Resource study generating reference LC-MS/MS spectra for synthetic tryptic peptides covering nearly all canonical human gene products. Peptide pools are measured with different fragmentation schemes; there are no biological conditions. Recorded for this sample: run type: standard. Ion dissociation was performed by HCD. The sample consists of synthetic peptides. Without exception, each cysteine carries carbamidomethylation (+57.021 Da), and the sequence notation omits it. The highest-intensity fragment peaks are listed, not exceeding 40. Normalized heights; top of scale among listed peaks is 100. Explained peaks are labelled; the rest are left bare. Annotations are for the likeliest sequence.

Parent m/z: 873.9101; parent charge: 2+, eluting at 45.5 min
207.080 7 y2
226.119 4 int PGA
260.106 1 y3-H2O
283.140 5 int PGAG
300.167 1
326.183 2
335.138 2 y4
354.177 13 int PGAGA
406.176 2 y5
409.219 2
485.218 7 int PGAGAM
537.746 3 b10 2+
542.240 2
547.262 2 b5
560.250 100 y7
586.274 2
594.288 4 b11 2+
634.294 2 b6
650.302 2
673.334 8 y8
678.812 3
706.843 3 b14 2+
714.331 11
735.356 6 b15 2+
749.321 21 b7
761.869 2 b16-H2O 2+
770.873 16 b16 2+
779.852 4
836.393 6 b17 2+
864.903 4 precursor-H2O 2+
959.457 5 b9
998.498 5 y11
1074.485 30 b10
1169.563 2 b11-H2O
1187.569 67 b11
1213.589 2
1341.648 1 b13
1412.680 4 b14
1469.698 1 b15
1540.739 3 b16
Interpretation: GGREFSDPLDIPGAGAMG - very strong
Mods: none
Elemental formula: C74H115N21O26S
Mass error: +0.8 ppm
Bond coverage: 11 of 17
Observed mass: 1745.806 Da